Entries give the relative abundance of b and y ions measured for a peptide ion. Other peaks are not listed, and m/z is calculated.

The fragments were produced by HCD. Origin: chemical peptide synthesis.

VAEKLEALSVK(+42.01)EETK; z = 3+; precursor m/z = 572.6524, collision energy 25
147.1128	60	y1
171.1128	120	b2
248.1605	110	y2
300.1554	40	b3
335.6921	10	b6^2
338.6792	130	y5^2
371.2107	120	b7^2
377.2031	50	y3
388.2134	250	y6^2
427.7527	120	b8^2
428.2504	40	b4
431.7295	370	y7^2
471.2687	150	b9^2
488.2715	80	y8^2
506.2457	290	y4
523.7900	10	y9^2
541.3344	30	b5
605.8557	40	b11^2
670.3770	120	b6
676.3512	939	y5
708.9009	60	y12^2
734.8983	10	b13^2
741.4141	769	b7
773.4222	330	y13^2
775.4196	470	y6
785.4222	30	b14^2
808.9407	400	y14^2
854.4982	370	b8
862.4517	999	y7
941.5302	200	b9
975.5357	50	y8
1040.5986	50	b10
1046.5729	30	y9
1175.6154	20	y10
1288.6995	20	y11

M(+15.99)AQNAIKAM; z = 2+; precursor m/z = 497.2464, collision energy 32
150.0583	579	y1
219.0798	400	b2
221.0954	480	y2
347.1384	300	b3
349.1904	999	y3
422.7209	50	b8^2
461.1813	110	b4
462.2745	250	y4
532.2184	619	b5
533.3116	150	y5
645.3025	230	b6
647.3545	340	y6
775.4131	190	y7
844.4346	80	b8

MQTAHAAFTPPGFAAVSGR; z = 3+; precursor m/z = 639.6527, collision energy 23
260.1064	10	b2
319.1725	20	y3
418.2408	30	y4
429.7000	10	b8^2
431.2325	20	y9^2
479.7589	999	y10^2
489.2780	60	y5
528.7502	50	b10^2
530.2827	40	y11^2
560.3151	60	y6
605.7873	10	b12^2
639.3355	330	y13^2
679.3215	20	b13^2
707.3835	20	y7
711.3243	20	b7
714.8401	20	b14^2
750.3586	20	b15^2
764.4050	40	y8
829.4259	20	y17^2
858.3927	50	b8
861.4577	220	y9
958.5105	80	y10
959.4404	280	b9

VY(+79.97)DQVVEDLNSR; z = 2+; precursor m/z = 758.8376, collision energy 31
175.1190	50	y1
262.1510	50	y2
343.1053	380	b2
376.1939	70	y3
458.1323	280	b3
489.2780	200	y4
586.1909	420	b4
604.3049	200	y5
685.2593	190	b5
733.3475	509	y6
784.3277	20	b6
832.4159	999	y7
931.4843	370	y8
1059.5430	130	y9
1174.5698	330	y10
1417.5995	60	y11

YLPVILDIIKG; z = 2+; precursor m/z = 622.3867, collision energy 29
204.1343	60	y2
277.1547	130	b2
317.2183	10	y3
430.3024	20	y4
484.3130	999	y9^2
540.8550	20	y10^2
545.3293	30	y5
658.4134	60	y6
771.4974	150	y7
870.5659	40	y8
967.6187	270	y9

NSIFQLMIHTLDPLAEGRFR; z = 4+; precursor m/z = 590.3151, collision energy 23
202.0822	90	b2
315.1663	110	b3
473.2669	100	y8^2
552.6277	40	y14^3
590.3224	999	y15^3
633.0086	90	y16^3
637.8462	30	y11^2
682.0314	639	y17^3
706.3757	60	y12^2
719.7261	300	y18^3
748.7368	60	y19^3
762.9177	40	y13^2
828.4379	40	y14^2
884.9800	30	y15^2

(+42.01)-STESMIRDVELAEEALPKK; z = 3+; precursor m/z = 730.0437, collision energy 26
147.1128	170	y1
231.0975	120	b2
275.2078	60	y2
343.2158	40	y6^2
360.1401	200	b3
372.2605	999	y3
407.7371	120	y7^2
443.2556	300	y8^2
447.1722	180	b4
481.7160	90	b8^2
485.3446	270	y4
499.7977	310	y9^2
531.2502	250	b9^2
556.3817	430	y5
564.3190	90	y10^2
578.2126	40	b5
595.7715	519	b10^2
613.8531	50	y11^2
652.3135	370	b11^2
685.4243	519	y6
687.8321	430	b12^2
691.2967	100	b6
749.4172	180	y13^2
752.3534	130	b13^2
805.9592	370	y14^2
814.4669	829	y7
816.8747	130	b14^2
847.3978	110	b7
852.3932	100	b15^2
871.4795	230	y15^2
885.5040	819	y8
914.9955	949	y16^2
962.4247	330	b8
979.5168	260	y17^2
998.5881	370	y9
1030.0406	100	y18^2
1061.4932	350	b9
1127.6306	250	y10
1190.5358	949	b10
1303.6199	220	b11
1374.6570	120	b12
1816.8633	30	b16

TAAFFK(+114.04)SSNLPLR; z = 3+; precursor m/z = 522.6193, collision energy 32
173.0921	629	b2
175.1190	140	y1
193.1315	40	y3^2
244.1292	270	b3
249.6736	20	y4^2
288.2030	50	y2
385.2558	959	y3
391.1976	50	b4
498.3398	220	y4
514.7960	170	y8^2
538.2660	30	b5
588.3302	320	y9^2
612.3828	270	y5
661.8644	100	y10^2
697.3830	60	y11^2
699.4148	350	y6
786.4468	999	y7
1028.5847	230	y8
1175.6531	130	y9

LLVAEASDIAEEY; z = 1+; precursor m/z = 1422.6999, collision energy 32
182.0812	80	y1
227.1754	629	b2
311.1237	60	y2
326.2438	549	b3
397.2809	500	b4
526.3235	549	b5
597.3607	669	b6
684.3926	230	b7
799.4196	999	b8
912.5037	230	b9
1241.6260	60	b12

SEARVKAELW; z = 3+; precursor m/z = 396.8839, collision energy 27
205.0972	999	y1
217.0819	500	b2
222.6137	20	b4^2
288.1190	30	b3
318.1812	130	y2
336.1954	60	b6^2
371.7140	140	b7^2
436.2352	609	b8^2
444.2201	170	b4
486.7849	749	y8^2
492.7773	749	b9^2
543.2885	240	b5
551.3062	300	y9^2
671.3835	350	b6
742.4206	110	b7
871.4632	290	b8